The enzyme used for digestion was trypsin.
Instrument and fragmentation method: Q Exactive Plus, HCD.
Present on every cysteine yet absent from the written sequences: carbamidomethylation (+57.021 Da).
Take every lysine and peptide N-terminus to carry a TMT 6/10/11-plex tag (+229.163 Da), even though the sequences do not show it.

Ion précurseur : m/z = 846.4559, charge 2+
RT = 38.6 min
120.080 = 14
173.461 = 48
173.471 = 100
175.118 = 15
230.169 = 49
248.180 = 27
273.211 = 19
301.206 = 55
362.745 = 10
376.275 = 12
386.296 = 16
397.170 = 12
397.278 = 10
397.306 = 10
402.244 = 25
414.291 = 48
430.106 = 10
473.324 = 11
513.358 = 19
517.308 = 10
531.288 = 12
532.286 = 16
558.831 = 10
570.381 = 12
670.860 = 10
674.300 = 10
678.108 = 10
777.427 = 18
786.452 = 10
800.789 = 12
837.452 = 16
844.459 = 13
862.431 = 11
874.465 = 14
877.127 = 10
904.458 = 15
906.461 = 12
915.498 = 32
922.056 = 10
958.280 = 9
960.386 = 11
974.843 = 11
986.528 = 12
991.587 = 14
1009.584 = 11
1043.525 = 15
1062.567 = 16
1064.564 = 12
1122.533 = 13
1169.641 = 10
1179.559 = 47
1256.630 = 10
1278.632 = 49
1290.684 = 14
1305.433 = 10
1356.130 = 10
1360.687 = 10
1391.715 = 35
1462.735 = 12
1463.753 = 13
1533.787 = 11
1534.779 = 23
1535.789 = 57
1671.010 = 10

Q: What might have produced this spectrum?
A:
1. AIVGSEEFVEIGGR - very strong, 99%

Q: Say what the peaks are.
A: y1 (175.118) | y4 (402.244) | y5 (531.288) | y7 (777.427) | y8 (906.461) | y10 (1122.533) | y11 (1179.559) | y12 (1278.632) | y13 (1391.715) | b1 (301.206) | b2 (414.291) | b3 (513.358) | b4 (570.381) | b6 (786.452) | b7 (915.498) | b8 (1062.567) | b10 (1290.684) | a1 (273.211) | a2 (386.296) | p-H2O²⁺ (837.452) | F immonium (120.080) | whole tag (230.169)

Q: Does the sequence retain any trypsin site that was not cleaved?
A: It has none.